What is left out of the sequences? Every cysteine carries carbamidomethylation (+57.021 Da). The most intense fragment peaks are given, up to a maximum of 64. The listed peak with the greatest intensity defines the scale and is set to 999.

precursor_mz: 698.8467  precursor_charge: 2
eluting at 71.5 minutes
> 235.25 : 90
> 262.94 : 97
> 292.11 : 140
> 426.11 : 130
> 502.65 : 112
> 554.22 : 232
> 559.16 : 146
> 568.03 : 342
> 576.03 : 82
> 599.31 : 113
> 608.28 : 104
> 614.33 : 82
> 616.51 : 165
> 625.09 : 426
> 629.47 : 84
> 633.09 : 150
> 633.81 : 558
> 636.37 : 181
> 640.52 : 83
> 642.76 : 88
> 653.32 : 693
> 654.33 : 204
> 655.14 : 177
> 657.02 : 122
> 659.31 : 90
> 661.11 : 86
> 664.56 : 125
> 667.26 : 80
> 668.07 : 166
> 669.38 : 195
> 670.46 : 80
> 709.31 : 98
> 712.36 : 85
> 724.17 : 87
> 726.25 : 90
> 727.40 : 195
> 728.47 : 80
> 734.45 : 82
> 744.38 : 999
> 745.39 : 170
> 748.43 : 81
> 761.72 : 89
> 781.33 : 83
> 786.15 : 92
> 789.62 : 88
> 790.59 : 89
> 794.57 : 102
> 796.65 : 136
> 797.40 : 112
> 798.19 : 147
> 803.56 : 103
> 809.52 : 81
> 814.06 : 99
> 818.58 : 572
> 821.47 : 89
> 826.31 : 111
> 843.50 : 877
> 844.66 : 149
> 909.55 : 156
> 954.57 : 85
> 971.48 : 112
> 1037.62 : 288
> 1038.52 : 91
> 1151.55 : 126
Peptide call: DFYQVKQQNNL, near certain
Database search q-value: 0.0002
Source protein: Ribosomal protein arginine N-methyltransferase rmt3 (rmt3, O13648)
Protein's organism: Schizosaccharomyces pombe
Measured neutral mass: 1395.679 Da
Stretches of unproven order: D1-F2, N10-L11
Annotation: 744.38 [y6+], 843.50 [y7+], 653.32 [b5+], 568.03 [y9++], 1037.62 [b8+], 554.22 [b4+], 654.33 [b5+ isotope], 727.40 [y6-NH3+], 636.37 [b5-NH3+], 745.39 [y6+ isotope], 616.51 [y5+], 909.55 [b7+], 844.66 [y7+ isotope], 426.11 [b3+], 1151.55 [b9+], 599.31 [y5-NH3+], 971.48 [y8+], 262.94 [b2+], 1038.52 [b8+ isotope], 235.25 [a2+], 954.57 [y8-NH3+], 781.33 [b6+], 728.47 [y6-NH3+ isotope]

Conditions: Organism(s): Schizosaccharomyces pombe OY26. Recorded for this sample: strain: oy26; material: whole cell lysate; extract: in-gel digest with AspN. Digestion enzyme: Asp-N. Run on LTQ Orbitrap Elite, fragmented with CID. Low-resolution MS/MS; allow 0.5 m/z on fragment masses.